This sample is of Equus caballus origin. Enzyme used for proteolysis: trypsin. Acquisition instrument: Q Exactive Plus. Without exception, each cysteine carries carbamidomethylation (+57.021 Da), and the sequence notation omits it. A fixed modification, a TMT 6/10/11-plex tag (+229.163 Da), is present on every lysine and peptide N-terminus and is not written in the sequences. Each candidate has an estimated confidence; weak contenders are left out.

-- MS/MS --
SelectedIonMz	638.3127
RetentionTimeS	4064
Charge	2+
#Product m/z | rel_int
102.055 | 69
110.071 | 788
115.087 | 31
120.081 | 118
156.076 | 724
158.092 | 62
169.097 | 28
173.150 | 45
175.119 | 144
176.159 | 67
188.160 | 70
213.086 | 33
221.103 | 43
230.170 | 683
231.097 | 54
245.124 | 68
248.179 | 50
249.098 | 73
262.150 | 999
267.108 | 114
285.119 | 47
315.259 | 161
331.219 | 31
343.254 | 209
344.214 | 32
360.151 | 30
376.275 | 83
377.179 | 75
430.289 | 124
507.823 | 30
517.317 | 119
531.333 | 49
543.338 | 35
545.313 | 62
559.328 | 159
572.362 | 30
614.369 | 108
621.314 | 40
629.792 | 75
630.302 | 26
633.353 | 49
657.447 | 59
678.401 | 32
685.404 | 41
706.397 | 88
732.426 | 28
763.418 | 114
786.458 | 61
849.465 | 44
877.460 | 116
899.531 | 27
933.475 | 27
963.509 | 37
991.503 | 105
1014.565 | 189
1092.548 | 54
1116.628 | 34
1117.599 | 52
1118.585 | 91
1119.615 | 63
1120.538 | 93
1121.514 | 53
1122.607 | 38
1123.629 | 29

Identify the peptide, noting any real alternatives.
ISEFGNNEH (prob. 99%)

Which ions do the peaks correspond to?
102.055 (imm. E), 110.071 (imm. H), 120.081 (imm. F), 156.076 (y1), 230.170 (cleaved tag), 267.108 (y2-H2O), 285.119 (y2), 315.259 (a1), 343.254 (b1), 430.289 (b2), 531.333 (a3), 559.328 (b3), 629.792 (parent-NH3²⁺), 678.401 (a4), 706.397 (b4), 763.418 (b5), 849.465 (a6), 877.460 (b6), 963.509 (a7), 991.503 (b7), 1092.548 (a8), 1120.538 (b8)